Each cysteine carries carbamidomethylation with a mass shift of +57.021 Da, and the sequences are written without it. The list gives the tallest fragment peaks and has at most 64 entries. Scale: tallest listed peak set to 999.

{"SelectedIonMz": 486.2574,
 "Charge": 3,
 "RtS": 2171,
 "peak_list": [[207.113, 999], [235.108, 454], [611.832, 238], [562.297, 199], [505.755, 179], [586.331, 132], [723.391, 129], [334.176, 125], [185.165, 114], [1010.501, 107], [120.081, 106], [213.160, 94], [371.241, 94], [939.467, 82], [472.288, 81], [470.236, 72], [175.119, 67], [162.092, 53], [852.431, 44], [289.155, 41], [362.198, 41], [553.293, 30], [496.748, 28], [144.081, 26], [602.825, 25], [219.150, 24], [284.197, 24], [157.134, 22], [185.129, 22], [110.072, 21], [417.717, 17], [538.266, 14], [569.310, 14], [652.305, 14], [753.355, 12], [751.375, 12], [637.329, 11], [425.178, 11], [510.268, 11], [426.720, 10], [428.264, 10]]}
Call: SFVLASEHNTPVR
Probability: 99%
Mods: none | Theoretical neutral mass: 1455.7470 Da | Intensity explained: 94% | Bonds covered: 10 of 12 | Protein match: Tyrosine-protein phosphatase non-receptor type 12 (PTPN12, Q05209) | Position in protein: 684-696 | Measured neutral mass: 1455.750 Da
Peak assignments:
- immonium H, 110.072
- immonium F, 120.081
- internal LA-CO, 157.134
- y1, 175.119
- internal LA, 185.129
- internal VL-CO, 185.165
- a2, 207.113
- internal VL, 213.160
- b2, 235.108
- internal VLA, 284.197
- b3, 334.176
- y6²⁺, 362.198
- y3, 371.241
- y7-H2O²⁺, 417.717
- internal ASEH, 425.178
- y7²⁺, 426.720
- y8²⁺, 470.236
- y4, 472.288
- y9-H2O²⁺, 496.748
- y9²⁺, 505.755
- y10-H2O²⁺, 553.293
- y10²⁺, 562.297
- y5-NH3, 569.310
- y5, 586.331
- y11-H2O²⁺, 602.825
- y11²⁺, 611.832
- y6, 723.391
- y7, 852.431
- y8, 939.467
- y9, 1010.501

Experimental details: In terms of species, the sample is from Homo sapiens. Fragmentation: HCD.